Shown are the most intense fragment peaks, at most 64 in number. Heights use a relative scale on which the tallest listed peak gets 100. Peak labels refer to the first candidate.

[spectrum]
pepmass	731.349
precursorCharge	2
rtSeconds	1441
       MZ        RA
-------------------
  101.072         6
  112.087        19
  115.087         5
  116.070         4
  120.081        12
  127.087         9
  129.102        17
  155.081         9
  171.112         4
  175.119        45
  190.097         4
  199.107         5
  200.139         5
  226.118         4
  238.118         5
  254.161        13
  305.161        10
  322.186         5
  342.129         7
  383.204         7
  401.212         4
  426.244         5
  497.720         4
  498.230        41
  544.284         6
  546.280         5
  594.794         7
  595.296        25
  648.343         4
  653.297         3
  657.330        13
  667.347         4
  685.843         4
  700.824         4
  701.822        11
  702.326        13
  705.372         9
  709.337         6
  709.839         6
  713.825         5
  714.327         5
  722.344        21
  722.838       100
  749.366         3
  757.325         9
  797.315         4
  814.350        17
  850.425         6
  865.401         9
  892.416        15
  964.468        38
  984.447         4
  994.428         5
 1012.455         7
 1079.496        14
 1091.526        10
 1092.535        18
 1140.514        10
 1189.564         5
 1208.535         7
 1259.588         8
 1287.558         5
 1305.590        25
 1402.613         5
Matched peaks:
y1: 175.119
y2: 322.186
y5: 648.343
y6: 705.372
y7: 865.401
y8: 964.468
y9: 1079.496
y10: 1208.535
y11: 1305.590
y11^2: 653.297
b2: 254.161
b3: 383.204
b4: 498.230
b6: 757.325
b7: 814.350
b9: 1012.455
b10: 1140.514
y2-17: 305.161
b7-17: 797.315
b9-18: 994.428
b9-18^2: 497.720
p-18^2: 722.344
p-17^2: 722.838
internal-GP-28: 127.087
internal-GP: 155.081
internal-PT-28: 171.112
internal-PT: 199.107
internal-PED: 342.129
immonium Q: 101.072
immonium R-17: 112.087
immonium F: 120.081
Ranking:
- RPEDVC(cam)GPTQFR, 0.99
Modifications: carbamidomethylation on C6; Share of listed intensity explained: 66%; Backbone bonds with an ion: 10 of 11; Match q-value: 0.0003; Residues whose order the peaks leave open: P8-T9

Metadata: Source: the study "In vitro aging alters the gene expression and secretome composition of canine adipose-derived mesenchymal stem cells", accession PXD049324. Species sampled: Canis lupus familiaris. The sample: strain: adipose-derived mesenchymal stem cells; material: secretome (conditioned culture medium); health: healthy donor; medium: serum-free DMEM low glucose, 48 h; extract: TCA/deoxycholate protein precipitation, trypsin digest. Proteolysis: trypsin. Instrument: Q Exactive Plus.